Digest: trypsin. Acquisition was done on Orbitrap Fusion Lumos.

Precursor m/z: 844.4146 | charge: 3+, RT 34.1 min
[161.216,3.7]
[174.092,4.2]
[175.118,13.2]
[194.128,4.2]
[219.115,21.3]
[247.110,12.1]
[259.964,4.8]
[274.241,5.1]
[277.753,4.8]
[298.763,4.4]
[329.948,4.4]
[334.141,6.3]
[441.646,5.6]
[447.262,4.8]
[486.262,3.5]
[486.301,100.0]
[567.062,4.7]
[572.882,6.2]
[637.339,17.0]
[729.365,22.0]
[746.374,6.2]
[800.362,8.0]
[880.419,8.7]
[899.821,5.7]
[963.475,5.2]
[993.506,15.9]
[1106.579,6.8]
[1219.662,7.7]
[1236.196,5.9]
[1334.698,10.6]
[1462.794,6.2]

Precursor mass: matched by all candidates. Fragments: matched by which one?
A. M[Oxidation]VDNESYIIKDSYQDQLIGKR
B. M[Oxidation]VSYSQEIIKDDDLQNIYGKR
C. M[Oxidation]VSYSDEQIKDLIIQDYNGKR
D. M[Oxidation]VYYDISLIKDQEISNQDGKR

It's C: M[Oxidation]VSYSDEQIKDLIIQDYNGKR. Matched b and y ions by option: 2 for A, 4 for B, 10 for C and 2 for D.

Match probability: 99%
Assigned peaks: y1 = 175.118; a2 = 219.115; b2 = 247.110; b3 = 334.141; y5 = 637.339; y7 = 880.419; y8 = 993.506; y9 = 1106.579; y10 = 1219.662; y11 = 1334.698; y12 = 1462.794